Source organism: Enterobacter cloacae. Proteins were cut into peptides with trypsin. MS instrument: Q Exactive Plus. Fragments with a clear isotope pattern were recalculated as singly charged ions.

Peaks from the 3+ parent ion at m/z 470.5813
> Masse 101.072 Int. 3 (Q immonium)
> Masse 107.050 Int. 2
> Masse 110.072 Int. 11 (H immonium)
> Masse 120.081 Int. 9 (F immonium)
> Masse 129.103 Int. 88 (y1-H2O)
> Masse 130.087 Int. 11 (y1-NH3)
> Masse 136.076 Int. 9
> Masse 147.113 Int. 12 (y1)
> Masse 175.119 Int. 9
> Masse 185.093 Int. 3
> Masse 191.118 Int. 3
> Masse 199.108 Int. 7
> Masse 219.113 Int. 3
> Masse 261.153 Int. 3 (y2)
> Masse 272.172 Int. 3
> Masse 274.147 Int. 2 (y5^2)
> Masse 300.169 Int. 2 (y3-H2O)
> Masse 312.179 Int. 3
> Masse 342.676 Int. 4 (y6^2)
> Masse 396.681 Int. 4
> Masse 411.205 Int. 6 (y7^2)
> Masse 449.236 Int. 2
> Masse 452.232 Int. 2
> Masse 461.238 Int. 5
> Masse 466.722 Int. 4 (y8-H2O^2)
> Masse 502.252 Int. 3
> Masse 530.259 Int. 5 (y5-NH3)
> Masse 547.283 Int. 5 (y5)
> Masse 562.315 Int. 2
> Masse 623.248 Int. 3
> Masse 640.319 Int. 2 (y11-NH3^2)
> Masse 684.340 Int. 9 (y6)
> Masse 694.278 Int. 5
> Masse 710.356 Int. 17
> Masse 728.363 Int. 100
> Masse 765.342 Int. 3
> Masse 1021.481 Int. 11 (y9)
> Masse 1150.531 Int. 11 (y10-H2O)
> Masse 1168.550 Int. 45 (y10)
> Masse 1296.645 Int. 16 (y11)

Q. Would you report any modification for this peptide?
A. Negative.

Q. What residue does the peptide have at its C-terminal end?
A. K = lysine.

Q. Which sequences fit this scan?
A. IKFAEHHQTGNK
Confidence in the match: 0.99

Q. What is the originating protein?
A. Glutamine--tRNA ligase (glnS, A0ABD0BRV9), residues 194 to 205 (not unique: other genes encoding it, 1).

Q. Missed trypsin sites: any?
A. Missed after K2; count 1.

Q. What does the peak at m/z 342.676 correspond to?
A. You are looking at y6^2 at m/z 342.676, which corresponds to the last 6 residues (HQTGNK), charge 2+.

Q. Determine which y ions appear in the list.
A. y1, y2, y5, y6, y7, y9, y10 and y11.